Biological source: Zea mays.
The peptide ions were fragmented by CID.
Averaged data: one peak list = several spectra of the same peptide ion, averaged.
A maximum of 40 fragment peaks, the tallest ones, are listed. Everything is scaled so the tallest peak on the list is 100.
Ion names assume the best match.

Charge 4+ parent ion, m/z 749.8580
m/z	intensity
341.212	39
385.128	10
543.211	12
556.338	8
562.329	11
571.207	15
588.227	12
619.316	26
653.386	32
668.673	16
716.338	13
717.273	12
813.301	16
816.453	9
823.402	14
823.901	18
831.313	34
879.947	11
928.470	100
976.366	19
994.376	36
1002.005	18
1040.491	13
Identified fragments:
y3 +PPK: 341.212
y5 +SK: 556.338
y6 +P: 653.386
y7 +Y: 816.453
y12^2: 716.338
y14^2 +TL: 823.402
y15^2 +L: 879.947
y16^2 +P: 928.470
y16^3: 619.316
y17^2 +F: 1002.005
b5: 588.227
b6 +E: 717.273
b8 +GG: 831.313
b9 +Y: 994.376
b4-NH3: 385.128
b5-NH3: 571.207
b8-H2O: 813.301
b9-H2O: 976.366
internal PLTLH: 562.329
y14^2+i: 823.901
Peptide call: QGTDWEGGYFPLTLHFSEDYPSKPPK
Confidence: 0.90
Could also be: none
Modified residues: none | Chemical formula: C140H194N32O42 | Theoretical neutral mass: 2995.4028 Da | Order not shown by the fragments: Q1-W5, T13-L14, H15-D19, S22-K23, P24-K26